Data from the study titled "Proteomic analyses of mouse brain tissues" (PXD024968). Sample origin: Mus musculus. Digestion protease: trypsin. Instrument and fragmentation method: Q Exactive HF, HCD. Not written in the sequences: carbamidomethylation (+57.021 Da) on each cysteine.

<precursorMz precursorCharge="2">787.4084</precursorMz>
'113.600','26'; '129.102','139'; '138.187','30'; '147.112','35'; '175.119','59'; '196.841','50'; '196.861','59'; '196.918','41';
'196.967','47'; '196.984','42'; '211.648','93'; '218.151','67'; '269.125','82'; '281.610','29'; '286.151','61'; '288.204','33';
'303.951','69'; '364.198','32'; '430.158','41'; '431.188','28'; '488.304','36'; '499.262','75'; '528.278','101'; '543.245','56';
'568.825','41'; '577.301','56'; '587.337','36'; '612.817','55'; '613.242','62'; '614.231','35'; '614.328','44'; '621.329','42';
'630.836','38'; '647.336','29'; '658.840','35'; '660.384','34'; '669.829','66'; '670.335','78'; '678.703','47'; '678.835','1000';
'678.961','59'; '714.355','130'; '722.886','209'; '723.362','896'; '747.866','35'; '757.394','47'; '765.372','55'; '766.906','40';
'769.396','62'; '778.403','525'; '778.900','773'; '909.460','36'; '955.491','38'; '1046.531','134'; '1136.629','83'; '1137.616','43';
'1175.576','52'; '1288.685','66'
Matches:
1. ERIEAQNRPFDAK (99%)
Mods: none
Molecular formula: C67H108N22O22
Precursor error: +0.9 ppm
Explained intensity: 58%
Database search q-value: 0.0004
From protein: Myosin-2 (Myh2, G3UW82)
Residues: 23-35
Measured neutral mass: 1572.802 Da
Residues whose order the peaks leave open: A5-R8, P9-F10
Fragment assignments: 147.112 (y1) | 218.151 (y2) | 577.301 (y5) | 1046.531 (y9) | 1175.576 (y10) | 722.886 (y12 2+) | 286.151 (b2) | 528.278 (b4) | 499.262 (b8 2+) | 621.329 (b10 2+) | 678.835 (b11 2+) | 714.355 (b12 2+) | 129.102 (y1-H2O) | 269.125 (b2-NH3) | 612.817 (b10-NH3 2+) | 669.829 (b11-H2O 2+) | 778.403 (precursor-H2O 2+) | 778.900 (precursor-NH3 2+) | 670.335 (b11-H2O 2+ M+1)